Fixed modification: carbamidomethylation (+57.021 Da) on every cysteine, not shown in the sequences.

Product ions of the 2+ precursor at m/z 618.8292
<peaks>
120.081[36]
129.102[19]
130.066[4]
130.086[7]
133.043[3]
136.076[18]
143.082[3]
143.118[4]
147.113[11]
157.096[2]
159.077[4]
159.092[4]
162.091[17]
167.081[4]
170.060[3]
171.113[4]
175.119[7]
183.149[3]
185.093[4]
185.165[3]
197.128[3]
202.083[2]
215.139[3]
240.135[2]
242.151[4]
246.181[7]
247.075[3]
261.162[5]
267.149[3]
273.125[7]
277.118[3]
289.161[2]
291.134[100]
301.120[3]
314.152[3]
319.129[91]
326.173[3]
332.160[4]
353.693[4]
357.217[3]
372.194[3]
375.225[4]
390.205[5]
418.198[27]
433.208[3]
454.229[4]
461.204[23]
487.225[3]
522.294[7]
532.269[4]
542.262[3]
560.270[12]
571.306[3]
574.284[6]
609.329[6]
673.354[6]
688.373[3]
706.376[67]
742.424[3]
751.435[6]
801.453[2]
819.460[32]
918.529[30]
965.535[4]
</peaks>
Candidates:
  (+26)-EYVLPSFEVK (confidence 0.90)
Modified residues: an acetaldehyde adduct on the N-terminus | Calculated mass: 1235.6438 Da | Precursor error: +0.0 ppm | Backbone bonds with an ion: 8 of 9 | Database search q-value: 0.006 | Neutral mass: 1235.644 Da | Stretches of unproven order: E1-Y2
Interpreted peaks:
120.081 imm. F
129.102 y1-H2O
130.086 y1-NH3
136.076 imm. Y
147.113 y1
157.096 internal-PS-CO
167.081 internal-PS-H2O
185.093 internal-PS
246.181 y2
277.118 internal-FE
291.134 a2
301.120 b2-H2O
314.152 internal-PSF-H2O
319.129 b2
332.160 internal-PSF
353.693 y6++
357.217 y3-H2O
375.225 y3
390.205 a3
418.198 b3
461.204 internal-PSFE
522.294 y4
560.270 internal-PSFEV
609.329 y5
688.373 y6-H2O
706.376 y6
801.453 y7-H2O
819.460 y7
918.529 y8

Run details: The sample was taken from Dicentrarchus labrax. The sample: material: blood serum. Digestion was done with trypsin. The instrument used was Orbitrap Exploris 480.